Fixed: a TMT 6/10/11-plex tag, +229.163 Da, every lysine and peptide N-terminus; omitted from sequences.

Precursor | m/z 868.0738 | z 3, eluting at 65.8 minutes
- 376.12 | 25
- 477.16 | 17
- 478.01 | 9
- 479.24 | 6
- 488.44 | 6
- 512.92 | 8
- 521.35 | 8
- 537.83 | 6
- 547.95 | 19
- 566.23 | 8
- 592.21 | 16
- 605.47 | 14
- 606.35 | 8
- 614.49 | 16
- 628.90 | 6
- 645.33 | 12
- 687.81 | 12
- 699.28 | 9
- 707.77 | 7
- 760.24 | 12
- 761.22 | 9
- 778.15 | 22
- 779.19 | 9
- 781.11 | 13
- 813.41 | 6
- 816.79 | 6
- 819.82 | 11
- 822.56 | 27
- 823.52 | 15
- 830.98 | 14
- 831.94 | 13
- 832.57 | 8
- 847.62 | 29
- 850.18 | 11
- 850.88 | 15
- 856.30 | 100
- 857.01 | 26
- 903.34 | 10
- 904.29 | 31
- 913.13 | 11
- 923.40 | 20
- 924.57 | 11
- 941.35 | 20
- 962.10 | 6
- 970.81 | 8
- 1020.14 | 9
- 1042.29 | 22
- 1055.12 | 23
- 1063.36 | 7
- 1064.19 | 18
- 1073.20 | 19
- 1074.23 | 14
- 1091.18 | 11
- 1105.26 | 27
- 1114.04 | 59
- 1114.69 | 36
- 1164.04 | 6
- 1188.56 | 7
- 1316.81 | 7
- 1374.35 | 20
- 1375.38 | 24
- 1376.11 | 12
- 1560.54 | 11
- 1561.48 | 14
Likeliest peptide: QYANDNGVD[Dehydrated]GEWTYDDATK (low) / QYAND[Dehydrated]NGVDGEWTYDDATK (low) / QYANDNGVDGE[Dehydrated]WTYDDATK (very low)
The doubt is over which residue is modified.
Neutral mass: 2601.200 Da
Labelled peaks, assuming the first: 376.12 [y1]; 477.16 [y2]; 547.95 [y3]; 592.21 [b3]; 687.81 [b11²⁺]; 707.77 [y10²⁺]; 760.24 [y5-H2O]; 778.15 [y5]; 779.19 [y5+i]; 781.11 [b12²⁺]; 904.29 [b14-H2O²⁺ or b14-NH3²⁺]; 913.13 [b14²⁺]; 941.35 [y6]; 1042.29 [y7]; 1091.18 [b8]; 1114.04 [b18²⁺]; 1188.56 [b9]; 1374.35 [b11]; 1560.54 [b12]

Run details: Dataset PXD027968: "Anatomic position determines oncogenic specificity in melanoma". Taxonomy: Homo sapiens. Recorded for this sample: strain: WM3918; material: melanoma cells; genotype: CRKL overexpression; extract: anti-V5 immunoprecipitation; multiplexed groups: V5-tagged CRKL bait (6 replicates) and untagged CRKL control (5 replicates). Peptides were produced with trypsin as the protease. The peptide ions were fragmented by CID; the mass spectrometer was Orbitrap Fusion Lumos. Fragment masses are of low resolution, good to about 0.5 m/z.